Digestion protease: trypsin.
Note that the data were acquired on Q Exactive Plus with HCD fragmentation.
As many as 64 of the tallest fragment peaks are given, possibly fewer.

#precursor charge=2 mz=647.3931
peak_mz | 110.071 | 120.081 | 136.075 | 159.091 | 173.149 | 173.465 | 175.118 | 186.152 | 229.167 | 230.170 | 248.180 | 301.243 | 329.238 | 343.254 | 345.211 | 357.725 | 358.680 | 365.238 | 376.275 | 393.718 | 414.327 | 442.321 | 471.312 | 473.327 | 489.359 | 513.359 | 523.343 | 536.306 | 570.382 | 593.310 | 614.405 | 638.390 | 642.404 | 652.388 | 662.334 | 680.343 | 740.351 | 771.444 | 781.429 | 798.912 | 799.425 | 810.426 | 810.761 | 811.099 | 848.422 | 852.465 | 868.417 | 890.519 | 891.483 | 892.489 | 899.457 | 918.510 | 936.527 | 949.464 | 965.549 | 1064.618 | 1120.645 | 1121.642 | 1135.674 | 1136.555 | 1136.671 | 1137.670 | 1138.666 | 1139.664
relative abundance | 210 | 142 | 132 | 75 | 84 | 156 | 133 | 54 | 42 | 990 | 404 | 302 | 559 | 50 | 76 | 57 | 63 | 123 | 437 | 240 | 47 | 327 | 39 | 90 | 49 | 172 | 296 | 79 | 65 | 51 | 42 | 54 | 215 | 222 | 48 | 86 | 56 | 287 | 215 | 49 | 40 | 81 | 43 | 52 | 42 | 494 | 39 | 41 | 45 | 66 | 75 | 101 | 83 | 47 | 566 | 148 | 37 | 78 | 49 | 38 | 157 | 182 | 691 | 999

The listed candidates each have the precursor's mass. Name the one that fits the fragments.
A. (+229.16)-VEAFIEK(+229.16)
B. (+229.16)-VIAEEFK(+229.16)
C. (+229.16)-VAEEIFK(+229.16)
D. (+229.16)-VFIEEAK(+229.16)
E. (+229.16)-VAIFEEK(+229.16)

B = (+229.16)-VIAEEFK(+229.16).

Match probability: 99%
Annotation: 120.081 immonium F, 230.170 whole tag, 301.243 a1, 329.238 b1, 376.275 y1, 414.327 a2, 442.321 b2, 513.359 b3, 523.343 y2, 614.405 a4, 638.390 p-H2O(2+), 642.404 b4, 652.388 y3, 771.444 b5, 781.429 y4, 852.465 y5, 890.519 a6, 918.510 b6, 965.549 y6